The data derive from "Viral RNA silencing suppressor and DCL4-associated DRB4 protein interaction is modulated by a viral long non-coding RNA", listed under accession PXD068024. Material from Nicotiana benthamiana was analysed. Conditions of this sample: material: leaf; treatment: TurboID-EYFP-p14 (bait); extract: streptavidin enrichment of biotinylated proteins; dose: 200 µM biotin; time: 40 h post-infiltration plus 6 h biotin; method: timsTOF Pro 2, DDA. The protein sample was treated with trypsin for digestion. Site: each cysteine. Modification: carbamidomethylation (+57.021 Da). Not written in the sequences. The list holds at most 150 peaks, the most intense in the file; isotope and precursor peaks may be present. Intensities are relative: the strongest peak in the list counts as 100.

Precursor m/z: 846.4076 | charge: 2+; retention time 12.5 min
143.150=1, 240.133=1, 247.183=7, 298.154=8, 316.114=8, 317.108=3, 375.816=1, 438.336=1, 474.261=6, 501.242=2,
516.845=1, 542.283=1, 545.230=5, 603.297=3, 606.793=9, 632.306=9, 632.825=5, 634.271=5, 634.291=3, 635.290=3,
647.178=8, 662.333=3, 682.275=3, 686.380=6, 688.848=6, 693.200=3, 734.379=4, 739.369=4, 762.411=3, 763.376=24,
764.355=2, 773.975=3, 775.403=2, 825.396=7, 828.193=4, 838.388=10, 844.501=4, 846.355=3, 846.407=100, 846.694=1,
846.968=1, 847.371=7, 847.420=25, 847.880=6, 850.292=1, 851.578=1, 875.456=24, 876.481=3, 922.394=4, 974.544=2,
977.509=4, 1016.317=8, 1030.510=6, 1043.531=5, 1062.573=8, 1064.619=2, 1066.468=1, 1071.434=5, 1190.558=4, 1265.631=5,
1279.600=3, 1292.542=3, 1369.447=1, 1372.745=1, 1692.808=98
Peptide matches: {"GEEIDSSVIKDEQSR": "90%"}
Mods: none
Cleavages seen: 5 of 14
Order not fixed by the main ion series: G1-E3, D5-S7, I9-K10, D11-R15
Interpreted peaks:
634.271  y5
875.456  y7
974.544  y8
632.306  y11++
688.848  y12++
316.114  b3
501.242  y4-H2O
1043.531  y9-H2O
846.407  precursor++